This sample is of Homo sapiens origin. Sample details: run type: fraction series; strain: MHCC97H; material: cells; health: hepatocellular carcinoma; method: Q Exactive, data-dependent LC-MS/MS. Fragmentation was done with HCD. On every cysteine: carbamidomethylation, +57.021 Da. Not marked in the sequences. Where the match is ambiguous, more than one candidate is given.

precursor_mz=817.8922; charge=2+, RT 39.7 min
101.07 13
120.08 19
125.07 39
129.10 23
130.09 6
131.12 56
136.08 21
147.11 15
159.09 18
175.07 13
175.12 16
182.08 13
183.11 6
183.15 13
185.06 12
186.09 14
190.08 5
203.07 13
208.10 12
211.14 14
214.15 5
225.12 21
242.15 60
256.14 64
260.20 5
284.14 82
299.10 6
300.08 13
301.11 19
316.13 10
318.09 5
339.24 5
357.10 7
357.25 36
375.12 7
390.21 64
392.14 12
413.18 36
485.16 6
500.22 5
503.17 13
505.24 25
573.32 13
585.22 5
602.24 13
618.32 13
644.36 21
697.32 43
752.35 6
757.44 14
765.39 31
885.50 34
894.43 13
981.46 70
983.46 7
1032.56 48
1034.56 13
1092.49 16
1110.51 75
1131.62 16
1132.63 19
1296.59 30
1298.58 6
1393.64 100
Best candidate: IQPWESEFIDSQR
Posterior probability: 99%
Modifications: none
Formula: C73H107N19O24
Theoretical neutral mass: 1633.7736 Da
Precursor mass error: -2.3 ppm
Share of listed intensity explained: 57%
Bond coverage: 10 of 12
From protein: Pre-mRNA-processing-splicing factor 8 (PRPF8, Q6P2Q9)
Protein positions: 1372-1384
Organism: Homo sapiens
Interpreted peaks:
101.07: imm Q
120.08: imm F
159.09: imm W
175.12: y1
214.15: a2
225.12: b2-NH3
242.15: b2
256.14: internal PW-CO
284.14: internal PW
316.13: internal WE
390.21: y3
413.18: internal PWE
505.24: y4
618.32: y5
697.32: y11^2
752.35: y12-H2O^2
765.39: y6
894.43: y7
981.46: y8
1092.49: y9-H2O
1110.51: y9
1296.59: y10
1393.64: y11
Likely interfering peptide: DSDGQVFGALASEPLK, 2+, precursor 817.41. Ions: y1 147.11, b2 203.07, y2 260.20, b3 318.09, y3 357.25, b5 503.17, y5 573.32, b6 602.24, y6 644.36, y7 757.44, y9 885.50, y10 1032.56